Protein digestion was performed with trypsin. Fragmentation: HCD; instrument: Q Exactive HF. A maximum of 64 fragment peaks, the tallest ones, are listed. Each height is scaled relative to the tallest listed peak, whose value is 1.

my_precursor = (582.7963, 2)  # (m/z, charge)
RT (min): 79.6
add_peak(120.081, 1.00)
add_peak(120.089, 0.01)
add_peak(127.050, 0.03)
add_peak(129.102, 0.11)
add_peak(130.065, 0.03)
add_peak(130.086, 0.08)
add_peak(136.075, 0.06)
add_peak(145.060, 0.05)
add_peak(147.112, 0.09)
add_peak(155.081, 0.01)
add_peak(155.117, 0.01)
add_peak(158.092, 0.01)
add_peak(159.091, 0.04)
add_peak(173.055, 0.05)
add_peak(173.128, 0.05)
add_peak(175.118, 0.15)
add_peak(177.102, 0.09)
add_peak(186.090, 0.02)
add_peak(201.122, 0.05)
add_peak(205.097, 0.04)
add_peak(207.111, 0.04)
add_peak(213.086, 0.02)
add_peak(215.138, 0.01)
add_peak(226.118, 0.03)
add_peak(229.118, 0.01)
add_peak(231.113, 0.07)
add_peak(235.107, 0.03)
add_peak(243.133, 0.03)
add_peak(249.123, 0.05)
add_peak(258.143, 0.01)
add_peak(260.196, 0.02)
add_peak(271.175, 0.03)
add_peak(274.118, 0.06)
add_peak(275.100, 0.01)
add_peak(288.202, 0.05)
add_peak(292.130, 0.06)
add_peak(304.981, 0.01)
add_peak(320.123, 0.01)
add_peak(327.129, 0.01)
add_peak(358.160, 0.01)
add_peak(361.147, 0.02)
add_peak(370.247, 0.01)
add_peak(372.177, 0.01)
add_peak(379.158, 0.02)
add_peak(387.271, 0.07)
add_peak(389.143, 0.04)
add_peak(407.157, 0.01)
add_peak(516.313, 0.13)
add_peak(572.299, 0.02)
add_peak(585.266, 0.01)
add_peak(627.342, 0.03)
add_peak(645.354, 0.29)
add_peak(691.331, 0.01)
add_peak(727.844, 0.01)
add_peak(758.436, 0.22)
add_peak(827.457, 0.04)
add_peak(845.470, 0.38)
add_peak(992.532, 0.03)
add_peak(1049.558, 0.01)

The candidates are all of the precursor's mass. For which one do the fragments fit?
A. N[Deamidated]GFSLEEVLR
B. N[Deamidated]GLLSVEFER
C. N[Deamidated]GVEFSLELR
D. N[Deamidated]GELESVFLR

Choose A, N[Deamidated]GFSLEEVLR. Matching the b and y ions to the spectrum gives 12 for A, 4 for B, 5 for C and 5 for D.

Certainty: near certain, 99%
Identified fragments: 120.081 imm F; 145.060 a2; 158.092 y1-17; 173.055 b2; 173.128 internal SL-28; 175.118 y1; 177.102 internal GF-28; 201.122 internal SL; 205.097 internal GF; 207.111 internal FS-28; 215.138 internal LE-28; 229.118 internal EV; 235.107 internal FS; 243.133 internal LE; 271.175 y2-17; 288.202 y2; 292.130 a3; 320.123 b3; 358.160 internal EEV; 370.247 y3-17; 372.177 internal LEE; 379.158 a4; 387.271 y3; 389.143 b4-18; 407.157 b4; 516.313 y4; 627.342 y5-18; 645.354 y5; 758.436 y6; 827.457 y7-18; 845.470 y7; 992.532 y8; 1049.558 y9